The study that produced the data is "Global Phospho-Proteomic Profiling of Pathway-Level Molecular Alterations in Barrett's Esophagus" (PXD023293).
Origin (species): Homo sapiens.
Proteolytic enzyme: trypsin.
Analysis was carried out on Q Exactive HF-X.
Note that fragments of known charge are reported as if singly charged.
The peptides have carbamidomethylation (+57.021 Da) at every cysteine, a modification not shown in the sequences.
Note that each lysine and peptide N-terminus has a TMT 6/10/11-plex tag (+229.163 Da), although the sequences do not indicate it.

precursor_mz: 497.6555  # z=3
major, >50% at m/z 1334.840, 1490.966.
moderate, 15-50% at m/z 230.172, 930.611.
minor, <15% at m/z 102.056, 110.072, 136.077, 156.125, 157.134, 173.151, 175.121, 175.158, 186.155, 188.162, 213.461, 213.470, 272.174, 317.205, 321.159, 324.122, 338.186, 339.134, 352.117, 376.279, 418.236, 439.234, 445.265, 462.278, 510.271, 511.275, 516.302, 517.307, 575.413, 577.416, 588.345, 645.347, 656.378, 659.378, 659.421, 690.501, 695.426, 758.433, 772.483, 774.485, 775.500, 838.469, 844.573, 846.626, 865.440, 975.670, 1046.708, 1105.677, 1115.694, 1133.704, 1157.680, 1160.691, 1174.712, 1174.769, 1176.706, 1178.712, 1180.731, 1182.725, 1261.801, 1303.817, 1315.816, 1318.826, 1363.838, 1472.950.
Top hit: SQAELKK
Certainty: 90%
Elemental formula: C58[13C]12H122N13[15N]3O18
Measured neutral mass: 1489.945 Da
Order taken from the database: none
Fragment matches: 102.056: E immonium | 230.172: whole tag | 317.205: b1 | 376.279: y1 | 445.265: b2 | 516.302: b3 | 645.347: b4 | 758.433: b5 | 846.626: y3 | 975.670: y4 | 1046.708: y5 | 1115.694: b6 | 1174.769: y6 | 1490.966: precursor